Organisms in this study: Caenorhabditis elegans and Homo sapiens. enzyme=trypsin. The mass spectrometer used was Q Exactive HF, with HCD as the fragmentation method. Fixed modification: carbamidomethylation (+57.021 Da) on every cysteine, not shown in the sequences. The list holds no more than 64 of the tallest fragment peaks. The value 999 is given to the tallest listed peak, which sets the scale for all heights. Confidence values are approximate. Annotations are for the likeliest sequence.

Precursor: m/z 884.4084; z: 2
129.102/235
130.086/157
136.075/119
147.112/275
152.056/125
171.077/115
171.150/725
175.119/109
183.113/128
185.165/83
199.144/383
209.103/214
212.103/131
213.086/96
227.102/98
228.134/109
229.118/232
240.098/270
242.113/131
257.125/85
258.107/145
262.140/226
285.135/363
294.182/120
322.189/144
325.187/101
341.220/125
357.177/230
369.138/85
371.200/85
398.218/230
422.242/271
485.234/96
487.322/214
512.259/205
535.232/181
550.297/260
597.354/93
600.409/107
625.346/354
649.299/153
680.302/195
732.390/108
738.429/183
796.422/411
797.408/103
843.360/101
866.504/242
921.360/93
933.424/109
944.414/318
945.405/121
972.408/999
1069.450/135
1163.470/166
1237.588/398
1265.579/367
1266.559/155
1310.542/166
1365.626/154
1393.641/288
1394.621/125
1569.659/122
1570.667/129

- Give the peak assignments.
  y1 (147.11) | y2 (262.14) | y5 (649.30) | y7 (933.42) | y9 (1163.47) | y10 (1310.54) | y13 (1569.66) | b2 (199.14) | y1-H2O (129.10) | y1-NH3 (130.09) | a2 (171.15) | y13+i (1570.67)

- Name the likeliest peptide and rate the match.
  1. VVSTAFDDHFMQQDK 99%

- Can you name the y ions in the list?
  y1, y2, y5, y7, y9, y10 and y13.

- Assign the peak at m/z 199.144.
  The identity of the m/z 199.144 peak is b2: the first 2 residues (VV), charge 1+.

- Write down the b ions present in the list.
  b2.

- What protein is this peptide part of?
  Dynein heavy chain, cytoplasmic (dhc-1, Q19020, Caenorhabditis elegans), residues 3957 to 3971.